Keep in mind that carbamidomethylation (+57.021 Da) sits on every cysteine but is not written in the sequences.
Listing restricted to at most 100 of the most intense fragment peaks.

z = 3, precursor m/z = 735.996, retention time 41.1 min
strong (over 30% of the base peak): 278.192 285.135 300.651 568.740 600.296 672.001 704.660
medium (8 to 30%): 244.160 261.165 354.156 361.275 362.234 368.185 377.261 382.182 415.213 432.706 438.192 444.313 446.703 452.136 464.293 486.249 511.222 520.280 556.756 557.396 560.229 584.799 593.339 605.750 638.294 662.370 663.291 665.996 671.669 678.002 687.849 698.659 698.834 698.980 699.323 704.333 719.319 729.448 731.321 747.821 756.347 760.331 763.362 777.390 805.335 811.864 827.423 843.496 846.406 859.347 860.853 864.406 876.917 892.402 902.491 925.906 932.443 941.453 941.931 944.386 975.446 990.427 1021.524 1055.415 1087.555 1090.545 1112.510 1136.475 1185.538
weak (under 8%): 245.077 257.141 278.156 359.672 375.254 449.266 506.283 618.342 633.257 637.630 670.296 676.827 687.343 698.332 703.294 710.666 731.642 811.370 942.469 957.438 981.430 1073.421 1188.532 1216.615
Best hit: R[Label:13C(6)]DHANYEEDENGDIT[Phospho]PIK[Label:2H(4)]
ID confidence: confident, 99%
Runners-up: n/a
Share of listed intensity explained: 30% | Bonds covered: 11 of 17 | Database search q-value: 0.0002 | Stretches of unproven order: R1-D2, G12-T15, P16-K18
Fragment matches:
b2 278.156
b5^2 300.651
y3 361.275
b6^2 382.182
b3 415.213
b7-17^2 438.192
y4-98 444.313
b7^2 446.703
b4 486.249
b8^2 511.222
y5-98 557.396
b9-17^2 560.229
b9^2 568.740
b5 600.296
b10^2 633.257
y7-98 729.448
b6 763.362
y7 827.423
y8-98 843.496
y14^2 860.853
a7 864.406
b7 892.402
y8 941.453
y10-98 1087.555
b9 1136.475
y10 1185.538
y11-98 1216.615

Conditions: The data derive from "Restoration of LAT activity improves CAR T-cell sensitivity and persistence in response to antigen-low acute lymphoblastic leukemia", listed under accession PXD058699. The sample under study is from Homo sapiens. Conditions of this sample: strain: Jurkat (CD22BBz CAR clone) co-incubated with NALM6; material: cells; time: 15 min co-incubation; extract: phosphopeptides (TiO2 and Fe-NTA enrichment); fraction: high pH fraction 6. Digestion: trypsin. Spectra were acquired by HCD fragmentation; the instrument was Q Exactive HF-X.